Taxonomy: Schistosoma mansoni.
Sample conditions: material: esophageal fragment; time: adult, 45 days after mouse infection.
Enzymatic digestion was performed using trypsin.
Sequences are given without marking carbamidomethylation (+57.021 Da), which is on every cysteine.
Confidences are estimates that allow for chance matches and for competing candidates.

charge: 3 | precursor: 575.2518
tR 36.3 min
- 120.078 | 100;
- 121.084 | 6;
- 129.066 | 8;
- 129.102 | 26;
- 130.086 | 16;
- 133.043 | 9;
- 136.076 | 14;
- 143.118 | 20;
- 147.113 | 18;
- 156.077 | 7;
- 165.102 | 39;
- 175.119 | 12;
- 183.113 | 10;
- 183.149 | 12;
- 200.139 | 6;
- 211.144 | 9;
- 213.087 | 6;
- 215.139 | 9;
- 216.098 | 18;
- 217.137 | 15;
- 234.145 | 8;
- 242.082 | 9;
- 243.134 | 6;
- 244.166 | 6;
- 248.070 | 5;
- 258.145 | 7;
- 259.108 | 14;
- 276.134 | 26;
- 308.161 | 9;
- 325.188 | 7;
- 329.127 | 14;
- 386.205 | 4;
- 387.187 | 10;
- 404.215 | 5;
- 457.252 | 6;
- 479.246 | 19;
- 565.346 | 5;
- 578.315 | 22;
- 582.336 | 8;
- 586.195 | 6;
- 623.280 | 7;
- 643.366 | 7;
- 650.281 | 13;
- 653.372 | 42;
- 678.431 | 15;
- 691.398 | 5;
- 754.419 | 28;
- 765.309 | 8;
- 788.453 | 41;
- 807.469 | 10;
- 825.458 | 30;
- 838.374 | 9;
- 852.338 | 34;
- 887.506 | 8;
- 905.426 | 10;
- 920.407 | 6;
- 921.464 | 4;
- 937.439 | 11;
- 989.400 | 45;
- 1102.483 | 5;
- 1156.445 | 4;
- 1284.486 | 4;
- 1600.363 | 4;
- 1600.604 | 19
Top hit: FQVSCIHSDMDQEK
Confidence in the match: almost certain
Modifications: only the fixed ones
Calculated mass: 1722.7342 Da
Precursor mass error: -0.3 ppm
Explained intensity: 26%
Cleavages seen: 8 of 13
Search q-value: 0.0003
From protein: RNA helicase (G4LXB6)
Protein's organism: Schistosoma mansoni
Order not fixed by the main ion series: F1-Q2, V3-C5, M10-D11, Q12-E13
Peak identities:
- 989.400: y8
- 852.338: y7
- 276.134: b2
- 129.102: y1-H2O
- 147.113: y1
- 130.086: y1-NH3
- 259.108: b2-NH3
- 650.281: y5
- 387.187: y3-NH3
- 133.043: Imm-C(cam)
- 765.309: y6
- 258.145: y2-H2O
- 404.215: y3
- 1102.483: y9
- 386.205: y3-H2O